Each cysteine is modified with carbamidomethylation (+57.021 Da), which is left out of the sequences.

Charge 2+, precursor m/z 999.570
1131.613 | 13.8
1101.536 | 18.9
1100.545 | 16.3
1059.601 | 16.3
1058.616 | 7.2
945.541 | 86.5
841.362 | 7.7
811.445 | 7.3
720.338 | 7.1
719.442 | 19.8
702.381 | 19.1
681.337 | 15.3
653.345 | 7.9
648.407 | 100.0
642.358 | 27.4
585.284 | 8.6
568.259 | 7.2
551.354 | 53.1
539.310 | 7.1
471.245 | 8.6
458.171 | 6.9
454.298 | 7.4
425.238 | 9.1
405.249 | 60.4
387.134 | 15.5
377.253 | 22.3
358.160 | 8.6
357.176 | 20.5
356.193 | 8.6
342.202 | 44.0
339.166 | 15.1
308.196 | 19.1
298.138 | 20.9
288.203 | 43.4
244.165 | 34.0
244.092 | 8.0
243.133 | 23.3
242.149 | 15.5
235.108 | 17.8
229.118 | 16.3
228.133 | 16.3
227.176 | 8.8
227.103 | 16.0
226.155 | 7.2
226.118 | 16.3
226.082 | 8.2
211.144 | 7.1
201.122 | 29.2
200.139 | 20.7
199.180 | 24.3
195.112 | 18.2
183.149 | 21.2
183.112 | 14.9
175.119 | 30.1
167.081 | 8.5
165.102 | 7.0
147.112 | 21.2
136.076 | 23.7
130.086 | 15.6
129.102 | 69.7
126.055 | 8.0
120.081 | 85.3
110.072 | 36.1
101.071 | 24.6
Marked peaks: [(147.112, "y1+"), (244.165, "y2+"), (454.298, "y4+"), (551.354, "y5+"), (648.407, "y6+"), (719.442, "y7+"), (945.541, "y9+"), (1058.616, "y10+"), (227.176, "b2+"), (342.202, "b3+"), (811.445, "b7+"), (129.102, "y1-H2O+"), (130.086, "y1-NH3+"), (226.155, "y2-H2O+"), (681.337, "b6-NH3+"), (199.180, "a2+"), (298.138, "internal-PEA"), (308.196, "internal-PPI"), (339.166, "internal-LEN-H2O"), (356.193, "internal-NIQ"), (357.176, "internal-LEN"), (358.160, "internal-DLE"), (405.249, "internal-PPPI"), (471.245, "internal-LDLE"), (101.071, "imm. Q")]
Sequence: LLDLENIQIPEAPPPIPK picked at isotope +1 (prob. 90%)
Modified residues: none; Chemical formula: C93H153N21O27; Calculated monoisotopic mass: 1996.1245 Da; Share of listed intensity explained: 50%; Protein: Engulfment and cell motility protein 2 (ELMO2, Q96JJ3); Protein's organism: Homo sapiens

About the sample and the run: Origin (species): Homo sapiens. Cleaved with trypsin. Ion dissociation was performed by HCD.